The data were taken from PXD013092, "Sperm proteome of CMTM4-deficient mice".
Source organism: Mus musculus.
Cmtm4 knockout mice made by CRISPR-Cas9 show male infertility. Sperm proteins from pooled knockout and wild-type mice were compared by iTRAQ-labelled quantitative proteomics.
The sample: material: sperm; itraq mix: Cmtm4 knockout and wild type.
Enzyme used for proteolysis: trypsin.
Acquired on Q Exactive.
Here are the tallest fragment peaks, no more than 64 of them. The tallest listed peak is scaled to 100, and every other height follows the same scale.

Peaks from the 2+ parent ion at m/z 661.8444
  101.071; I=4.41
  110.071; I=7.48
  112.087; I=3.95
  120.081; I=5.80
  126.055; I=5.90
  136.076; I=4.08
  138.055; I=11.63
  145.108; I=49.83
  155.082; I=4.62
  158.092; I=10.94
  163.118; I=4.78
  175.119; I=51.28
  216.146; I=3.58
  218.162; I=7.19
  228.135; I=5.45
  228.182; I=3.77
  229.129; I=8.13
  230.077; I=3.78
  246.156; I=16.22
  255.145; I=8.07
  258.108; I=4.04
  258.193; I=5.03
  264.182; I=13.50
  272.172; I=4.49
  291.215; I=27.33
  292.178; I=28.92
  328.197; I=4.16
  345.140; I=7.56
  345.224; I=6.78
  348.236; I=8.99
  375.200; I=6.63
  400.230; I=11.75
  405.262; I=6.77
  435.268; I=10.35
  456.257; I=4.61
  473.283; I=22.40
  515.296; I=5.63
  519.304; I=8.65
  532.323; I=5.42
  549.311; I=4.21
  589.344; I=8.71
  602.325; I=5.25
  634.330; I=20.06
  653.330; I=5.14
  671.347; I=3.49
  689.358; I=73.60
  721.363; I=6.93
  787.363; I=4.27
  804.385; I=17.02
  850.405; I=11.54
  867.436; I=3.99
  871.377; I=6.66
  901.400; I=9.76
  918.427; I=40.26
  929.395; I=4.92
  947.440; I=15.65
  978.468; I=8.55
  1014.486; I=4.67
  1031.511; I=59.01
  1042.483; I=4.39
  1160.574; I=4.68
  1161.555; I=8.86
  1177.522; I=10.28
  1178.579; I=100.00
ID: [iTRAQ4plex]-FLNDSEQVAR
How sure: secure, 99%
PTMs: an iTRAQ 4-plex tag on the N-terminus | Precursor error: -0.4 ppm | Bond coverage: 9 of 9 | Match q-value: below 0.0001 | Organism: Mus musculus
Fragment annotation: immonium Q = 101.071, immonium R-NH3 = 112.087, immonium F = 120.081, tag ion = 145.108, y1-NH3 = 158.092, y1 = 175.119, int(LN) = 228.135, y2-NH3 = 229.129, int(ND) = 230.077, y2 = 246.156, int(EQ) = 258.108, a1 = 264.182, b1 = 292.178, y3-NH3 = 328.197, int(SEQ) = 345.140, y3 = 345.224, b2 = 405.262, y4-NH3 = 456.257, y4 = 473.283, b3 = 519.304, y5 = 602.325, b4 = 634.330, prec-NH3++ = 653.330, y6-H2O = 671.347, y6 = 689.358, b5 = 721.363, y7-NH3 = 787.363, y7 = 804.385, b6 = 850.405, y8-NH3 = 901.400, y8 = 918.427, b7 = 978.468, y9-NH3 = 1014.486, y9 = 1031.511